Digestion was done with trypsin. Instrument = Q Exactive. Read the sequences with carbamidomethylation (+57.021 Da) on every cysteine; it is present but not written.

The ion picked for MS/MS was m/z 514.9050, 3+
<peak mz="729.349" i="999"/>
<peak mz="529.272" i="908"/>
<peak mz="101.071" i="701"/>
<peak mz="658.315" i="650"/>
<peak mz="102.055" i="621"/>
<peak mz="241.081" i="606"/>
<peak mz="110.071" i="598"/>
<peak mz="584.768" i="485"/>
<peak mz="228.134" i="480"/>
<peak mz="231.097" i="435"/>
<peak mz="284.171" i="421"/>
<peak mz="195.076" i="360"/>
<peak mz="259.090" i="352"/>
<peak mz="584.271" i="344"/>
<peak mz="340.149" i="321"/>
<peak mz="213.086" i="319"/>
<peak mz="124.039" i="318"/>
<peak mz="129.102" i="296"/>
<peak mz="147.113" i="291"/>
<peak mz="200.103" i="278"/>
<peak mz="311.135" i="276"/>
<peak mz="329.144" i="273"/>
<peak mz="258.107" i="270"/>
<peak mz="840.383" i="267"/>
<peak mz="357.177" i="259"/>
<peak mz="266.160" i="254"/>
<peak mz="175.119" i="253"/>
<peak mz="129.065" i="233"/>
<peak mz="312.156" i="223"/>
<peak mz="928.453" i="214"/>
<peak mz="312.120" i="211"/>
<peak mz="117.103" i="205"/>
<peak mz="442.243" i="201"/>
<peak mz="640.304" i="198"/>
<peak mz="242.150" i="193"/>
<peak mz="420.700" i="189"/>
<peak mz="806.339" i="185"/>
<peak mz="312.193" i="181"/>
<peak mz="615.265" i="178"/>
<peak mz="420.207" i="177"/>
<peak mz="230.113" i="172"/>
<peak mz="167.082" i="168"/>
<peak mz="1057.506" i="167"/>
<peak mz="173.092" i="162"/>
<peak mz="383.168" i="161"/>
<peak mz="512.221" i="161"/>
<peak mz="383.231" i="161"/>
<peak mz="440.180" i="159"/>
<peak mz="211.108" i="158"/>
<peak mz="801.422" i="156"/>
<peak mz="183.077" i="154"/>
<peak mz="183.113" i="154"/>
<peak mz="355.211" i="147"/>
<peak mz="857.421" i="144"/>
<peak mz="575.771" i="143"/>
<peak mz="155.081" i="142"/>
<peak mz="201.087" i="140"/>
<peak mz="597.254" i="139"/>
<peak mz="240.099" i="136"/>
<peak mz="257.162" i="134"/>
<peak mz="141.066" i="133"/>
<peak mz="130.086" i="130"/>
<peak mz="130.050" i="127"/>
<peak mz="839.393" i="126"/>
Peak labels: 101.07 immonium Q | 102.06 a(1) | 110.07 immonium H | 129.10 y(1)-H2O | 130.09 y(1)-NH3 | 147.11 y(1) | 173.09 internal EA-CO | 183.08 internal EA-H2O | 200.10 internal AQ | 201.09 internal EA | 228.13 internal VQ | 230.11 internal QE-CO | 231.10 a(2) | 240.10 internal QE-H2O | 241.08 b(2)-H2O | 258.11 internal QE | 259.09 b(2) | 266.16 y(2)-H2O | 284.17 y(2) | 311.14 internal QEA-H2O | 329.14 internal QEA | 340.15 b(3)-H2O | 355.21 y(3) | 357.18 internal EVQ | 383.17 internal SSAH | 420.21 y(8)-H2O(2+) | 420.70 y(8)-NH3(2+) | 442.24 y(4) | 529.27 y(5) | 584.27 y(11)-H2O(2+) | 584.77 y(11)-NH3(2+) | 597.25 b(5)-H2O | 615.27 b(5) | 640.30 y(6)-H2O | 658.32 y(6) | 729.35 y(7) | 839.39 y(8)-H2O | 840.38 y(8)-NH3 | 857.42 y(8) | 928.45 y(9) | 1057.51 y(10)
Suggested sequence: EEVQEAQAESSAHK (99%)
Modifications: none
Theoretical neutral mass: 1541.6958 Da
Precursor error: -1.7 ppm